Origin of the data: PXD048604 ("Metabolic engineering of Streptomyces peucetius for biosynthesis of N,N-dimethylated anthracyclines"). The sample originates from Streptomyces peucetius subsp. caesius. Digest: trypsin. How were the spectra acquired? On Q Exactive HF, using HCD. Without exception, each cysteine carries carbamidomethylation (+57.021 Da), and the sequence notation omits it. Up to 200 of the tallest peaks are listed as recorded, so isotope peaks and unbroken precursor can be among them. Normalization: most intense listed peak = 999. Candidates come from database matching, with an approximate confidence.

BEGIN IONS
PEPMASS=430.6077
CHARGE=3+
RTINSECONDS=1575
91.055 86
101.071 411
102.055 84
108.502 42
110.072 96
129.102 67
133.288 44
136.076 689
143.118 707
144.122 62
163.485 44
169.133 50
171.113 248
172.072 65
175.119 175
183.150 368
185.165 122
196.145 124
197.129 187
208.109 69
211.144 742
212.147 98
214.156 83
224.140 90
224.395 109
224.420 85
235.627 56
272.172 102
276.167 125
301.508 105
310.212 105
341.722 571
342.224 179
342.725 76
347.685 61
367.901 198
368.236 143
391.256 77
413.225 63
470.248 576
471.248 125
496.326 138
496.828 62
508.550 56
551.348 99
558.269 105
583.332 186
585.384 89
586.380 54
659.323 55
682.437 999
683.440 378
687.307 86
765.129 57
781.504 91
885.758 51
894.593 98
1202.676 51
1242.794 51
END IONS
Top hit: GLQPLVPGKKPR (confidence 0.99)
PTMs: none | Elemental formula: C59H104N18O14 | Theoretical neutral mass: 1288.7979 Da | Error: +2.6 ppm | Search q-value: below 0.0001 | Protein match: Pyruvate kinase (pyk, A0ABY6IF33) | Protein positions: 340-351 | Protein's organism: Streptomyces peucetius | Stretches of unproven order: G1-L2, G8-K10
Matched peaks:
175.119	y_1
272.172	y_2
585.384	y_5
682.437	y_6
341.722	y_6^2
781.504	y_7
391.256	y_7^2
894.593	y_8
496.326	y_9^2
171.113	b_2
143.118	a_2
310.212	int. PLV
101.071	immonium Q
144.122	a_2 isotope
342.224	y_6^2 isotope
342.725	y_6^2 2nd isotope
496.828	y_9^2 isotope
683.440	y_6 isotope